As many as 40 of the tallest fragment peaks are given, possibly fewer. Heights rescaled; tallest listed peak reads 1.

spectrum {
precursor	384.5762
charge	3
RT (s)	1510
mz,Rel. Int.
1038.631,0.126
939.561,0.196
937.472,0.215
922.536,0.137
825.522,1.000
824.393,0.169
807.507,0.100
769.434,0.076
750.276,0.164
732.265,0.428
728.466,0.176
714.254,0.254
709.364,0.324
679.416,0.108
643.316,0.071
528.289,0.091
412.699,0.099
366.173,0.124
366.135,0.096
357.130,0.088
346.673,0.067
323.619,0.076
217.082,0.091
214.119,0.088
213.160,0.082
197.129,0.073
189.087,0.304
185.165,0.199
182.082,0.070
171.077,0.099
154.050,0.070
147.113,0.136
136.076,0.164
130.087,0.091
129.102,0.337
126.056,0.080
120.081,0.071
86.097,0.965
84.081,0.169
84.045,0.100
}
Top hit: IVNPPKDLKK 0.99
Calculated monoisotopic mass: 1150.7074 Da | Error: -0.5 ppm | Share of listed intensity explained: 53% | Protein: Cytokine-like nuclear factor N-PAC (GLYR1, Q49A26) | Position in protein: 26-35 | Precursor neutral mass: 1150.707 Da
Annotation: 147.11 y1, 728.47 y6, 825.52 y7, 939.56 y8, 1038.63 y9, 213.16 b2, 129.10 y1-H2O, 130.09 y1-NH3, 807.51 y7-H2O, 922.54 y8-NH3, 185.17 a2, 214.12 internal VN, 679.42 internal PPKDLK, 84.08 Imm-K-NH3, 86.10 Imm-L/I

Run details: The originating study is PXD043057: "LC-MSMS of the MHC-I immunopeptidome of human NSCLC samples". The sample derives from Homo sapiens. The sample: material: lung tumor tissue; clinical group: non-small cell lung carcinoma; extract: MHC class I immunoprecipitation (W6/32), eluted peptides. Protease treatment was omitted before the peptides were measured. Instrument used: orbitrap.